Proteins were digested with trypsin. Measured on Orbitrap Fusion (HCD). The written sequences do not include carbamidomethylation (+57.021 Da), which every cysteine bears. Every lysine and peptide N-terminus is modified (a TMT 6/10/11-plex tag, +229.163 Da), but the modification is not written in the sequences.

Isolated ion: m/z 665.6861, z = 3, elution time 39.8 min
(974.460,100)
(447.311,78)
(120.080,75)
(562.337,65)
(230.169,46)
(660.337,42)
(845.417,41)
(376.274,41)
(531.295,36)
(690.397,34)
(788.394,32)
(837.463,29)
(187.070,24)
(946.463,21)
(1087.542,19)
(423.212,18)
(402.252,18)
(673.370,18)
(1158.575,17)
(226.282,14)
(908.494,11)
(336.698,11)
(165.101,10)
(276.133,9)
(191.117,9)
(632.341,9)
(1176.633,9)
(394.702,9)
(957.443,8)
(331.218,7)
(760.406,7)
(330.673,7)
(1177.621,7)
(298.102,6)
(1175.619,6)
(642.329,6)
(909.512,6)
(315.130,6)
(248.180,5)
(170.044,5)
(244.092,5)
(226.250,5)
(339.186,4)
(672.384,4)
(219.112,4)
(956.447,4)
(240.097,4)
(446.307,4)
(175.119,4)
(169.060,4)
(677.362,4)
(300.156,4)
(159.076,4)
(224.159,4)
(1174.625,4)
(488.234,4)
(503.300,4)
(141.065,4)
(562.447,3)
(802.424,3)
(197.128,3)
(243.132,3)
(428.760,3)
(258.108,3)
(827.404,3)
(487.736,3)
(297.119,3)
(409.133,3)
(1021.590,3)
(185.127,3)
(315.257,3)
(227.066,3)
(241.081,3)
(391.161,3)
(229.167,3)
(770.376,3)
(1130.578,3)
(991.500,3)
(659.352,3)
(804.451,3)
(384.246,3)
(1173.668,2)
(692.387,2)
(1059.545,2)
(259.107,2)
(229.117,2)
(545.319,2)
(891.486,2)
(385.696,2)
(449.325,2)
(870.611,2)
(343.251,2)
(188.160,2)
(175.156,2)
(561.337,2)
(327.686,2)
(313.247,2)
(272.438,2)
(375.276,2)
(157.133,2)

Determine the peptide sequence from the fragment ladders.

Converting the precursor at m/z 665.6861 (3+) to neutral mass gives 1994.036 Da.

Reading the y ions from the C-terminus, with water plus a proton (19.018) as the start:
y1 376.274: +357.256 = K(+229.16)
y2 447.311: +71.037 = A
y3 562.337: +115.026 = D
y4 690.397: +128.060 = Q
y5 837.463: +147.066 = F
y6 908.494: +71.031 = A
y7 1021.590: +113.096 = L/I
The gap from the last y ion to the whole peptide (MH+) is 973.45, which corresponds to a gap of unknown composition

Series: b; read from: N-terminus; start: a proton (1.007):
b1 331.218: +330.211 = T with the terminal +229.16
b2 402.252: +71.034 = A
b3 531.295: +129.043 = E
b4 660.337: +129.042 = E
b5 788.394: +128.057 = Q
b6 845.417: +57.023 = G
b7 974.460: +129.043 = E
b8 1087.542: +113.082 = L/I
b9 1158.575: +71.033 = A

So the match is TAEEQGELAFQDAK, and its mass works out to 1994.036 Da. Caveat: nothing in these steps tells L from I.

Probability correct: 0.99
Matched peaks:
imm F 120.080
LA-CO internal 157.133
GE-CO internal 159.076
GE-H2O internal 169.060
LA internal 185.127
GE internal 187.070
AF-CO internal 191.117
AF internal 219.112
y(2)++ 224.159
whole tag 230.169
EQ-H2O internal 240.097
EL internal 243.132
QD internal 244.092
EQ internal 258.108
FQ internal 276.133
EQG-H2O internal 297.119
GEL internal 300.156
EQG internal 315.130
b(1) 331.218
y(4)-H2O++ 336.698
y(1) 376.274
b(2)-H2O 384.246
FQD internal 391.161
b(2) 402.252
y(2) 447.311
a(3) 503.300
b(3) 531.295
y(3) 562.337
a(4) 632.341
b(4)-H2O 642.329
y(10)-H2O++ 659.352
b(4) 660.337
y(4)-H2O 672.384
y(4)-NH3 673.370
y(4) 690.397
a(5) 760.406
b(5) 788.394
b(6)-H2O 827.404
y(5) 837.463
b(6) 845.417
y(6) 908.494
a(7) 946.463
b(7)-H2O 956.447
b(7) 974.460
y(7) 1021.590
a(8) 1059.545
b(8) 1087.542
a(9) 1130.578
b(9) 1158.575